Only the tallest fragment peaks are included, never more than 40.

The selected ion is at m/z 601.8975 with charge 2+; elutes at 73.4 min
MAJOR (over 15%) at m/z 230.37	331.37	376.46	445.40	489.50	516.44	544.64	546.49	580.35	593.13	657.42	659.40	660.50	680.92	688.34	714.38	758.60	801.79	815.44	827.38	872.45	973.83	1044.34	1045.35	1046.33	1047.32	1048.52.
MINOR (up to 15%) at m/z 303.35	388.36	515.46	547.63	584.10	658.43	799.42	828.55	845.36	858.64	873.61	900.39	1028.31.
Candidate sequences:
#1 (+229.16)-TGGVLGIK(+229.16) (high, 99%)
Molecular formula: C49[13C]8H101N11[15N]2O14; Error: +0.4 ppm; Bond coverage: 7 of 7; From protein: P2X purinoceptor 3 (P2RX3, P56373); Residues: 235-242; Protein's organism: Homo sapiens; Order not fixed by the main ion series: none
Assigned peaks: 376.46 = y1; 489.50 = y2; 546.49 = y3; 659.40 = y4; 758.60 = y5; 815.44 = y6; 872.45 = y7; 331.37 = b1; 388.36 = b2; 445.40 = b3; 544.64 = b4; 657.42 = b5; 714.38 = b6; 827.38 = b7; 303.35 = a1; 593.13 = precursor-H2O 2+; 547.63 = y3 13C; 658.43 = b5 13C; 660.50 = y4 13C; 828.55 = b7 13C; 873.61 = y7 13C

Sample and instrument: Taxonomy: Homo sapiens. Sample details: run type: fraction series; material: hiPSC-derived pancreatic endocrine cells and adult pancreatic islets (mixed in TMT pool); extract: basic pH reversed-phase peptide fraction. Digestion protease: trypsin. The mass spectrometer used was Orbitrap Fusion, with CID as the fragmentation method. Fragment tolerance: 0.5 m/z.